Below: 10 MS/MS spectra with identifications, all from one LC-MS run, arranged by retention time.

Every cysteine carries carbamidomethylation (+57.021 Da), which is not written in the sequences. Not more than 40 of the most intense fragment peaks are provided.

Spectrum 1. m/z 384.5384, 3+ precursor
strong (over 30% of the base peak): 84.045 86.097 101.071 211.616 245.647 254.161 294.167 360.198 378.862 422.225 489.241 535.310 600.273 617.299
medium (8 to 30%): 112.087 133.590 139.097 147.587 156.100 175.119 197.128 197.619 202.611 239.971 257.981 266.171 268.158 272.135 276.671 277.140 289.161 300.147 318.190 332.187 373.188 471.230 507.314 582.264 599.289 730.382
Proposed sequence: RHQLQEANR, probability 99%
Theoretical neutral mass: 1150.5956 Da
Mass error: -1.9 ppm
Organism: Mus musculus
Order not fixed by the main ion series: R1-H2
Labelled peaks: y1 +R 175.12 | y2 +N 289.16 | y3 +A 360.20 | y4 +E 489.24 | y5 +Q 617.30 | y6 +L 730.38 | b2 +RH 294.17 | b2²⁺ 147.59 | b3 +Q 422.23 | b3²⁺ 211.62 | b4 +L 535.31 | b4²⁺ 268.16 | b5²⁺ +Q 332.19 | y2-NH3 272.14 | y4-H2O 471.23 | y5-H2O 599.29 | y5-NH3 600.27 | y5-H2O²⁺ 300.15 | b2-NH3 277.14 | b3-H2O²⁺ 202.61 | a2 266.17 | a4 507.31 | parent-NH3³⁺ 378.86 | imm(E-H2O) 84.05 | imm(L/I) 86.10 | imm(Q) 101.07 | imm(R-NH3) 112.09

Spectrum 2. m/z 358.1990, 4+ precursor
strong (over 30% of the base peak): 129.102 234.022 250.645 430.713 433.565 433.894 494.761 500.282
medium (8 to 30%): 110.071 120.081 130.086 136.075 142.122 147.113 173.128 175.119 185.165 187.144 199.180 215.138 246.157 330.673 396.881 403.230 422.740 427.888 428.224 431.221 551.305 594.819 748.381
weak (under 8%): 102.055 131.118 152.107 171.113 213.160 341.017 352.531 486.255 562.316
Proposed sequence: LQSLKAEREEAR, probability 99%
Theoretical neutral mass: 1428.7685 Da
Mass error: -1.1 ppm
Organism: Homo sapiens
Order not fixed by the main ion series: L1-Q2, A6-E7, R8-E9
Labelled peaks: y1 +R 175.12 | y2 +A 246.16 | y5²⁺ +REE 330.67 | y7²⁺ +AE 430.71 | y8²⁺ +K 494.76 | y9²⁺ +L 551.31 | y10²⁺ +S 594.82 | y10³⁺ 396.88 | b9³⁺ 352.53 | imm(E) 102.06

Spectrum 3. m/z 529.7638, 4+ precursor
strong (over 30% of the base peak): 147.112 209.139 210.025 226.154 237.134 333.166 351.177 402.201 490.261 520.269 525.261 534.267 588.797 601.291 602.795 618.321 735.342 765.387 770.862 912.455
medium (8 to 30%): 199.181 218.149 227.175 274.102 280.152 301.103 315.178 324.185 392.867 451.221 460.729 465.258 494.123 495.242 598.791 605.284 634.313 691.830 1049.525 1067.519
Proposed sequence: HVNPKASDAFHFFQSGQAK, probability 99%
Theoretical neutral mass: 2115.0286 Da
Mass error: -1.2 ppm
Order not fixed by the main ion series: H1-V2, P4-K5, S15-Q17
Labelled peaks: y1 +K 147.11 | y2 +A 218.15 | y5 +SGQ 490.26 | y6 +Q 618.32 | y7 +F 765.39 | y8 +F 912.46 | y9²⁺ +H 525.26 | y10²⁺ +F 598.79 | y11²⁺ +A 634.31 | y12²⁺ +D 691.83 | y13²⁺ +S 735.34 | y14²⁺ +A 770.86 | b2 +HV 237.13 | b3 +N 351.18 | b6²⁺ +PKA 324.19 | b9²⁺ +SDA 460.73 | b10 +F 1067.52 | b10²⁺ 534.27 | b11²⁺ +H 602.80 | b11³⁺ 402.20 | b12³⁺ +F 451.22 | y6-NH3 601.29 | b3-H2O 333.17 | b5-NH3²⁺ 280.15 | b6-H2O²⁺ 315.18 | a2 209.14 | int. PK 226.15 | int. ASD 274.10

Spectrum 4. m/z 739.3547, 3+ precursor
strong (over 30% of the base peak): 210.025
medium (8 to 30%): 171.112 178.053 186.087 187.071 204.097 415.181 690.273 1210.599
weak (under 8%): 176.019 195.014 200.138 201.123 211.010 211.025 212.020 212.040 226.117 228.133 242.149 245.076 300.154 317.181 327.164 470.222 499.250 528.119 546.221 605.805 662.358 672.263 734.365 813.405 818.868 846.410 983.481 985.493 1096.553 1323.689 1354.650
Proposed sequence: AVEDMGSPQTAKEGPSSLNLQG, probability 90%
Theoretical neutral mass: 2215.0427 Da
Mass error: -0.2 ppm
Organism: Mus musculus
Order not fixed by the main ion series: A1-V2, G6-S7, P8-N19, Q21-G22
Labelled peaks: y2 +QG 204.10 | y3 +L 317.18 | b2 +AV 171.11 | b3 +E 300.15 | b4 +D 415.18 | b5 +M 546.22 | b7 +GS 690.27 | y2-H2O 186.09 | y2-NH3 187.07 | y10-H2O 983.48 | b7-H2O 672.26 | int. PQT 327.16 | int. PSSLN 499.25

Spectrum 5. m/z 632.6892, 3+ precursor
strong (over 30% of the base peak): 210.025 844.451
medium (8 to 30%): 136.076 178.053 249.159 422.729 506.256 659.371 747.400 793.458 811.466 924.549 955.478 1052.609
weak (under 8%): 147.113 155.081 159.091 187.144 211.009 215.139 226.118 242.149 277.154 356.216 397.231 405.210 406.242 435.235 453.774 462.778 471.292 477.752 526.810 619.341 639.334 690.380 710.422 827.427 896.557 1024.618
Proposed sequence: TPLRELTLQPGALTNSGK, probability 99%
Theoretical neutral mass: 1895.0476 Da
Mass error: -1.0 ppm
Organism: Homo sapiens
Order not fixed by the main ion series: T1-L6, N15-G17
Labelled peaks: y1 +K 147.11 | y4 +NSG 405.21 | y5 +T 506.26 | y6 +L 619.34 | y7 +A 690.38 | y8 +G 747.40 | y9 +P 844.45 | y9²⁺ 422.73 | b6 710.42 | b7 +T 811.47 | b8 +L 924.55 | b8²⁺ 462.78 | b9 +Q 1052.61 | b9²⁺ 526.81 | y9-NH3 827.43 | y10-NH3 955.48 | y10-H2O²⁺ 477.75 | b7-H2O 793.46 | b7-H2O²⁺ 397.23 | b8-H2O²⁺ 453.77 | a8 896.56 | a9 1024.62 | int. PG 155.08 | int. LT-CO 187.14 | int. LT 215.14 | int. QP 226.12 | int. LQ 242.15

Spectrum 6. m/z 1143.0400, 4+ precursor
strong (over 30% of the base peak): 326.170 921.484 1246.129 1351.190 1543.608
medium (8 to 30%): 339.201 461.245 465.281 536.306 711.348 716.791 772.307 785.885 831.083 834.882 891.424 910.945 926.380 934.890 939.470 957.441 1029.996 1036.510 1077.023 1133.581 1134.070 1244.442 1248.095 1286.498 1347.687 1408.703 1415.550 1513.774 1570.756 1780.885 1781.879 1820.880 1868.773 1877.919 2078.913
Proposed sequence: WLETCQHESDEQPLDPIPQISSTPKTSEEAVDPLGNYMVK, probability 90%
Theoretical neutral mass: 4568.1363 Da
Mass error: -1.2 ppm
Organism: Homo sapiens
Order not fixed by the main ion series: W1-D10, P13-L14, P16-I17, P18-I20, S21-T23, K25-V31, P33-L34, G35-K40
Labelled peaks: y6 711.35 | y8 +PL 921.48 | y8²⁺ 461.25 | y9 +D 1036.51 | y16 1780.89 | y17 +P 1877.92 | y17²⁺ 939.47 | y20²⁺ +SST 1077.02 | y23²⁺ +PQI 1246.13 | y23³⁺ 831.08 | y25²⁺ +PI 1351.19 | y26²⁺ +D 1408.70 | y28²⁺ +PL 1513.77 | b10 1286.50 | b11 +E 1415.55 | b12 +Q 1543.61 | b12²⁺ 772.31 | b15 +PLD 1868.77 | b15²⁺ 934.89 | b17 +PI 2078.91 | b15-NH3²⁺ 926.38 | int. PLD 326.17 | int. QPL 339.20 | int. PLDPI 536.31 | y16 13C 1781.88

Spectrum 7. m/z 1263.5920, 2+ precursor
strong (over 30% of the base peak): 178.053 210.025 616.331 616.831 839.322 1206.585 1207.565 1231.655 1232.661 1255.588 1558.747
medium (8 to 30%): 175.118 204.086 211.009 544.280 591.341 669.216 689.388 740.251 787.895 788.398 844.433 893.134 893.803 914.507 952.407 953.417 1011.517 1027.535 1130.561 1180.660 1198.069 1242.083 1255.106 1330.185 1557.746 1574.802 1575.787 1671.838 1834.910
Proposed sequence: DCTEYAVLPMDGATLAEVMRQR, probability 90%
Theoretical neutral mass: 2525.1713 Da
Mass error: -0.7 ppm
Organism: Mus musculus
Order not fixed by the main ion series: D1-Y5, P9-D11, G12-E17, V18-Q21
Labelled peaks: y1 +R 175.12 | y5 689.39 | y11 1231.66 | y11²⁺ 616.33 | y14²⁺ +PMD 787.90 | y15²⁺ +L 844.43 | b5 669.22 | b6 +A 740.25 | b7 +V 839.32 | b8 +L 952.41 | y14-NH3 1557.75 | y11²⁺ 13C 616.83 | y14²⁺ 13C 788.40 | b8 13C 953.42 | y11 13C 1232.66 | y14-NH3 13C 1558.75

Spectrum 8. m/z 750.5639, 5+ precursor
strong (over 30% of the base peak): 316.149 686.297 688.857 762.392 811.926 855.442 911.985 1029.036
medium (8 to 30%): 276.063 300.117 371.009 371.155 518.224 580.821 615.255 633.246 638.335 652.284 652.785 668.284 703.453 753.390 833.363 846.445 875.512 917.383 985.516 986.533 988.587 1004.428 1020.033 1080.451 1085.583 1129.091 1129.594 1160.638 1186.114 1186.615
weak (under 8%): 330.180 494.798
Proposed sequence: SLDPSDAFNGVDCNSLSFLSVFTDGDLGDSGKRKK, probability 99%
Theoretical neutral mass: 3747.7686 Da
Mass error: +3.9 ppm
Order not fixed by the main ion series: S1-D3, P4-D6, N9-G10, V11-C13, G25-D26, L27-D29, S30-K35
Labelled peaks: y6 703.45 | y9 +LGD 988.59 | y9²⁺ 494.80 | y11 +GD 1160.64 | y11²⁺ 580.82 | y12²⁺ +D 638.34 | y13²⁺ +T 688.86 | y14²⁺ +F 762.39 | y15²⁺ +V 811.93 | y16²⁺ +S 855.44 | y17²⁺ +L 911.99 | y18²⁺ +F 985.52 | y19²⁺ +S 1029.04 | y20²⁺ +L 1085.58 | y21²⁺ +S 1129.09 | y22²⁺ +N 1186.11 | b3 +SLD 316.15 | b6 +PSD 615.26 | b7 +A 686.30 | b8 +F 833.36 | b10 +NG 1004.43 | y14-H2O²⁺ 753.39 | y16-H2O²⁺ 846.45 | y19-H2O²⁺ 1020.03 | b7-H2O 668.28 | int. DC 276.06 | int. DPS 300.12 | int. PSDA 371.16 | int. PSDAF 518.22 | y21²⁺ 13C 1129.59 | y22²⁺ 13C 1186.62

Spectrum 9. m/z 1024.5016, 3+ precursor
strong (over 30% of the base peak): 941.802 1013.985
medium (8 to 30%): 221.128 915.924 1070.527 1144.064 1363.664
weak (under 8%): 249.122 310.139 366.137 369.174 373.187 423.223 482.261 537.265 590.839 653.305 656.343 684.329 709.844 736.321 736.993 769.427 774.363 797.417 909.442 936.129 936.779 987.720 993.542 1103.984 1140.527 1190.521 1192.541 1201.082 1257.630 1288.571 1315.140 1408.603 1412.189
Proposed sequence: TFPPDLNFLPVPGEELPEECSRAGFPR, probability 90%
Theoretical neutral mass: 3070.4859 Da
Mass error: -0.9 ppm
Organism: Mus musculus
Order not fixed by the main ion series: T1-F2, P10-V11, P12-E14, P17-R27
Labelled peaks: y11²⁺ 653.31 | y12²⁺ +L 709.84 | y13²⁺ +E 774.36 | y16²⁺ +PGE 915.92 | y18²⁺ +PV 1013.99 | y19²⁺ +L 1070.53 | y20²⁺ +F 1144.06 | y21²⁺ +N 1201.08 | y22²⁺ +L 1257.63 | y23²⁺ +D 1315.14 | y24²⁺ +P 1363.66 | y24³⁺ 909.44 | y25²⁺ +P 1412.19 | y25³⁺ 941.80 | b2 +TF 249.12 | y11-NH3 1288.57 | a2 221.13 | int. PPD 310.14 | int. AGFP 373.19 | int. PPDL 423.22 | int. PPDLN 537.27 | int. PPDLNF 684.33

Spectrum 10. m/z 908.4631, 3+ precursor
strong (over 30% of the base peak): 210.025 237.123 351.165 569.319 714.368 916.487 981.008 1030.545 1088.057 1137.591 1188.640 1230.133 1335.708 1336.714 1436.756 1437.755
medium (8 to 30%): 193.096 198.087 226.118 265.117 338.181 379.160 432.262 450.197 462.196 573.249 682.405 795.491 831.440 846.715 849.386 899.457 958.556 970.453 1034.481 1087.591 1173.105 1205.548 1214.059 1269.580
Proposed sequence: TYNAVDVEGLYTLGTVVVDYRGYR, probability 90%
Theoretical neutral mass: 2722.3602 Da
Mass error: +2.7 ppm
Order not fixed by the main ion series: T1-Y2, G9-L10, Y11-D19, Y20-G22, Y23-R24
Labelled peaks: y2 +YR 338.18 | y5 +YRG 714.37 | y14²⁺ 831.44 | y16²⁺ +GL 916.49 | y17²⁺ +E 981.01 | y18²⁺ +V 1030.55 | y19²⁺ +D 1088.06 | y20²⁺ +V 1137.59 | y21²⁺ +A 1173.11 | y22²⁺ +N 1230.13 | b2 +TY 265.12 | b3 +N 379.16 | b4 +A 450.20 | a2 237.12 | a3 351.17

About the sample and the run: Species in the dataset: Homo sapiens and Mus musculus. Enzymatic digestion was performed using trypsin. The mass spectrometer was Q Exactive.